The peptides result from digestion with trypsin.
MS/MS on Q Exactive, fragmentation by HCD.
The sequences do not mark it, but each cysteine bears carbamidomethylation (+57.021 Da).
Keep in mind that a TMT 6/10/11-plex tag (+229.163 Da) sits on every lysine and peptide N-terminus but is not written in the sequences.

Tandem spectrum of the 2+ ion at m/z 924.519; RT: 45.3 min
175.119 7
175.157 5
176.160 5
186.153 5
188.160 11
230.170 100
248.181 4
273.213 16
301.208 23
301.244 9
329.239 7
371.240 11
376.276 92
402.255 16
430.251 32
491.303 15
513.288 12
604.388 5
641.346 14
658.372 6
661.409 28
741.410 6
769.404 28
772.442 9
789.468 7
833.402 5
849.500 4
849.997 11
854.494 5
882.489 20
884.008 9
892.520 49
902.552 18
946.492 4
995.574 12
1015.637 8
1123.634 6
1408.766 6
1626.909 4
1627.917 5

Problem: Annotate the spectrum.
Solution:
whole tag: 230.170
a1: 273.213
b1: 301.208
y1: 376.276
a2: 402.255
b2: 430.251
y2: 491.303
b3-CH4SO: 513.288
y3: 604.388
b4-CH4SO: 641.346
y4: 661.409
b5-CH4SO: 769.404
y5-NH3: 772.442
y5: 789.468
b5: 833.402
b6-CH4SO: 882.489
prec-CH4SO^2: 892.520
y6: 902.552
b6: 946.492
b7-CH4SO: 995.574
y7: 1015.637
b8-CH4SO: 1123.634
b11-CH4SO: 1408.766

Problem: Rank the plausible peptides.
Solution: AEM[+15.9949]QQILQGLDK - 99%

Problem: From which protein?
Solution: Argininosuccinate lyase (Asl, Q91YI0), residues 58 to 69.